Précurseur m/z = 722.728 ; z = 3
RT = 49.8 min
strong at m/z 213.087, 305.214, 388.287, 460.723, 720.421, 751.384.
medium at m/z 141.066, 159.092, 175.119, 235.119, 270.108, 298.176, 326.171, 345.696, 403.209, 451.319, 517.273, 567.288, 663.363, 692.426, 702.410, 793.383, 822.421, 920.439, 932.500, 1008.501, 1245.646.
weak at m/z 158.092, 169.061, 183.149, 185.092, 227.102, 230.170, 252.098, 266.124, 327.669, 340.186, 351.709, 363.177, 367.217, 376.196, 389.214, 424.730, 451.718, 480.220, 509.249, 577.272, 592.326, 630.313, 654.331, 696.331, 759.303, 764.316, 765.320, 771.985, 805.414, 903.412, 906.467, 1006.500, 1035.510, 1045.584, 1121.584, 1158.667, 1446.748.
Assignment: [+42.0106]-SGTK[+304.2071]PDILWAPHQVDR
Est. probability: 99%
Other contenders: none close
Modified residues: acetylation on the N-terminus and a TMTpro tag on K4
Chemical formula: C91[13C]7H153N25[15N]2O28
Bonds covered: 10 of 15
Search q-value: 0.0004
Neutral mass: 2165.162 Da
Fragment matches:
175.12  y1
389.21  y3
517.27  y4
654.33  y5
327.67  y5^2
751.38  y6
376.20  y6^2
822.42  y7
1008.50  y8
1121.58  y9
1446.75  y12
720.42  b4
932.50  b6
1045.58  b7
1158.67  b8
158.09  y1-NH3
169.06  b2-H2O
270.11  b3-H2O
702.41  b4-H2O
351.71  b4-H2O^2
692.43  a4
326.17  internal PDI
363.18  internal PHQ
480.22  internal HQVD
577.27  internal PHQVD
159.09  Imm-W
305.21  tag ion

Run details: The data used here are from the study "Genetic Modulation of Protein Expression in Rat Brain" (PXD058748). The specimen is from Rattus norvegicus. Sample details: material: whole brain. Proteins were cut into peptides with trypsin. MS instrument: Orbitrap Fusion | fragmentation: HCD.